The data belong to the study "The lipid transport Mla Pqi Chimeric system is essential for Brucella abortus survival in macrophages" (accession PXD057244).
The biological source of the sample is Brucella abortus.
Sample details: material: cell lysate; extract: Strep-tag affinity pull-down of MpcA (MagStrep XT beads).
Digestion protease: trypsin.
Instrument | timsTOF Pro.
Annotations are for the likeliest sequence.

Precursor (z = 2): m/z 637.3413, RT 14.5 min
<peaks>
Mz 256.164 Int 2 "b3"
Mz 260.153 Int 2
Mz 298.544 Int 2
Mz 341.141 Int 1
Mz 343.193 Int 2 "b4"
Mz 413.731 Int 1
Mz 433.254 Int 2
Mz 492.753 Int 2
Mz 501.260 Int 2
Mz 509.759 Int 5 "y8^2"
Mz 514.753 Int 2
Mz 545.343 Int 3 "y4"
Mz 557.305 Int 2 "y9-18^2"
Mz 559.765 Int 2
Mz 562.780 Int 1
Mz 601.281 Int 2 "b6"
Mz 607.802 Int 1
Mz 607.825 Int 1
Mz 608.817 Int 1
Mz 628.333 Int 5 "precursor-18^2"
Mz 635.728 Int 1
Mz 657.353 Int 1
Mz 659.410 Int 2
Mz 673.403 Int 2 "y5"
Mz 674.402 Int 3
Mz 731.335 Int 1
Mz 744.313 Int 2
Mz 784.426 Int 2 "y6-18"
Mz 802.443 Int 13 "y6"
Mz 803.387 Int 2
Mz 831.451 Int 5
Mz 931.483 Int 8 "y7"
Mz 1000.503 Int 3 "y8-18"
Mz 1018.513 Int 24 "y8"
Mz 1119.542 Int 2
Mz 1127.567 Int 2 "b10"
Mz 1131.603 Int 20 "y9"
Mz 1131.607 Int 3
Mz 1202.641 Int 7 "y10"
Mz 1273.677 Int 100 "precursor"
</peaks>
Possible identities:
  AALSEEQIREK (99%)
Mods: none | Backbone bonds with an ion: 8 of 10 | Source protein: Adenylosuccinate lyase (purB, Q57DQ7) | Location: 404-414 | Organism: Brucella abortus | Neutral mass: 1272.668 Da